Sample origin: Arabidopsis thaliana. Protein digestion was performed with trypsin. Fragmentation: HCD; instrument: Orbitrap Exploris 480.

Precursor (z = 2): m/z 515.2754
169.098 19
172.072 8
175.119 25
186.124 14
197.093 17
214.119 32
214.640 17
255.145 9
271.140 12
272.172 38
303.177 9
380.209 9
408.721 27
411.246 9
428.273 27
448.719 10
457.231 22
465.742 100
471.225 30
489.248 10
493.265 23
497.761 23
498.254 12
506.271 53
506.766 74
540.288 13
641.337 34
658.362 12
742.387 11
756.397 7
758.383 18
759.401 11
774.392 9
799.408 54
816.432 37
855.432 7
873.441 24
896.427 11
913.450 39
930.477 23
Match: VNGTTERPR
Match probability: 99%
Not ruled out: -
Modifications: none
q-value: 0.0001
Observed mass: 1028.536 Da
Fragment ions:
ion	m/z
y8^2	465.74
p-NH3^2	506.77
y7-NH3	799.41
p-H2O^2	506.27
y8-NH3	913.45
y2	272.17
y7	816.43
y5-NH3	641.34
b2	214.12
y3	428.27
y7^2	408.72
y1	175.12
y8	930.48
y8-NH3^2	457.23
b7	758.38
b2-NH3	197.09
a2	186.12
y4-NH3	540.29
b3	271.14
y5	658.36
y6-NH3	742.39
y2-NH3	255.15
y6^2	380.21
y3-NH3	411.25
internal NG	172.07
b8	855.43